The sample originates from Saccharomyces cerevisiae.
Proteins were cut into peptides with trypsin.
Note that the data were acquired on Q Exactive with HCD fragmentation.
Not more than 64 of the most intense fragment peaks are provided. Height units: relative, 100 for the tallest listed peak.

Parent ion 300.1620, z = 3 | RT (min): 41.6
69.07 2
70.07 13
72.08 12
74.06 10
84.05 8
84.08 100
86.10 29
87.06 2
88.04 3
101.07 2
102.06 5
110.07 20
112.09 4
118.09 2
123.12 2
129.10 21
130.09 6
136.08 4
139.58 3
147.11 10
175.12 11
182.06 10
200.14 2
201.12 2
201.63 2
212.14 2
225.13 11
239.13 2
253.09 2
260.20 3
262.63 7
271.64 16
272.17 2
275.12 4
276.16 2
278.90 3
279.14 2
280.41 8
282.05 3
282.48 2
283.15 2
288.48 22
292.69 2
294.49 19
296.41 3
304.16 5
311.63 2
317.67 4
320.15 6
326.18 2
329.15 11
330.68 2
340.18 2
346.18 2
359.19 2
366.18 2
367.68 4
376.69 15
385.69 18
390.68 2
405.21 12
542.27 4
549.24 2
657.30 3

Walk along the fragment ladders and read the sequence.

With a charge of 3+, the precursor at m/z 300.1620 amounts to 897.464 Da as a neutral molecule.

Take water plus a proton (19.018) as the start and read the y series from the C-terminus:
y1 175.12: +156.10 = R
y2 304.16: +129.04 = E
y3 405.21: +101.05 = T
y4 542.27: +137.06 = H
y5 657.30: +115.03 = D
End of the y ladder to MH+: 241.17 = maybe K + L/I; order not shown

Result: {241.17}DHTER, incomplete where a mass is shown.

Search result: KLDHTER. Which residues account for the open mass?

241.17 Da is KL, whose residues add up to 241.179.
Whole peptide: calculated 897.467 Da, measured 897.464.

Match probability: 0.99
Fragment ions:
m/z 175.12: y1
m/z 304.16: y2
m/z 405.21: y3
m/z 542.27: y4
m/z 271.64: y4++
m/z 657.30: y5
m/z 329.15: y5++
m/z 385.69: y6++
m/z 262.63: y4-H2O++
m/z 320.15: y5-H2O++
m/z 376.69: y6-H2O++
m/z 340.18: b3-NH3
m/z 239.13: b4-NH3++
m/z 294.49: precursor-NH3+++
m/z 366.18: int(LDH)
m/z 74.06: imm T
m/z 84.05: imm E-H2O
m/z 84.08: imm K-NH3
m/z 86.10: imm L/I
m/z 88.04: imm D
m/z 102.06: imm E
m/z 110.07: imm H
m/z 112.09: imm R-NH3